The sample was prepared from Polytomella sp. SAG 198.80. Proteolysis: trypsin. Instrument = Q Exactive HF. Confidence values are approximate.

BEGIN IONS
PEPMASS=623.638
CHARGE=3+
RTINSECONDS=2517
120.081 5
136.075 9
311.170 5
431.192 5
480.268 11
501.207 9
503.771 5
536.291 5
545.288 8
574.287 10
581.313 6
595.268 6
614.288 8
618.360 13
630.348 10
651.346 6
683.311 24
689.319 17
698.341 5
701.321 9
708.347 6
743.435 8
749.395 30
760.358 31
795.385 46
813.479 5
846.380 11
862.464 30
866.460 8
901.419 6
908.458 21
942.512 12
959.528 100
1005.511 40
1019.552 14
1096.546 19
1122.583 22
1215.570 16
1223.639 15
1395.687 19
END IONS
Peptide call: HSEFISYPISLW[+31.9898]TEK
Est. probability: 0.85
Next best: something else (0.15)
Modified residues: dioxidation on W12
Chemical formula: C87H125N19O27
Matched intensity: 35%
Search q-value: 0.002
From protein: Histidine kinase/HSP90-like ATPase domain-containing protein (PPAR00522_LOCUS4329, A0A7S0YC02)
Observed mass: 1867.892 Da
Peak identities:
m/z 120.081: imm(F)
m/z 136.075: imm(Y)
m/z 501.207: b4
m/z 595.268: y4
m/z 614.288: b5
m/z 683.311: b6-H2O
m/z 701.321: b6
m/z 708.347: y5
m/z 749.395: y12-H2O^2+
m/z 795.385: y6
m/z 846.380: b7-H2O
m/z 908.458: y7
m/z 1005.511: y8